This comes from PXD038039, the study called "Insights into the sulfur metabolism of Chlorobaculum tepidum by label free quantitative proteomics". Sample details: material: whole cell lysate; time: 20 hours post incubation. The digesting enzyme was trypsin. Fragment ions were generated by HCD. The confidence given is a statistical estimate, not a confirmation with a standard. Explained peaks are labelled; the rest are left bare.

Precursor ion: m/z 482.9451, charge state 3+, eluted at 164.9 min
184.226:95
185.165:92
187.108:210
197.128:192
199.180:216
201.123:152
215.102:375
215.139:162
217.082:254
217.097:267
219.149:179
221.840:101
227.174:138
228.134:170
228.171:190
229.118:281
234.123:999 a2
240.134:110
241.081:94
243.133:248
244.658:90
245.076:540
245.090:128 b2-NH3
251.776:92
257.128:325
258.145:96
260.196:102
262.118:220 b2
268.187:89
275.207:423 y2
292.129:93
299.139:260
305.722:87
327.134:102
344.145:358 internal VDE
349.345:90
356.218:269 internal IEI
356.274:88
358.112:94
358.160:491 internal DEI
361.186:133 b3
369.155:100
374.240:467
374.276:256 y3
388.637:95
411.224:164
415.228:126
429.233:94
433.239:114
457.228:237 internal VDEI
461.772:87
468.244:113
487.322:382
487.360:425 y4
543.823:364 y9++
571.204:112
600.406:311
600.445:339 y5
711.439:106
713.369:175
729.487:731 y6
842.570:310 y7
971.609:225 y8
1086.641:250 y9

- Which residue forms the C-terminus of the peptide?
  K, that is, lysine.

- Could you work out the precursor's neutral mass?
  Neutral mass = 3 × (m/z − 1.00728) = 1445.813 Da.

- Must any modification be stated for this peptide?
  No modification to report.

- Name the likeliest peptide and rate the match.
  NFVDEIEILVKK
P(correct): 0.99

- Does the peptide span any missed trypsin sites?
  Cleavage did not occur after K11; the total is 1.

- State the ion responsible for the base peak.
  m/z 234.123 represents a2, namely the first 2 residues (NF), charge 1+, minus CO.

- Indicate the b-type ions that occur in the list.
  b2 and b3.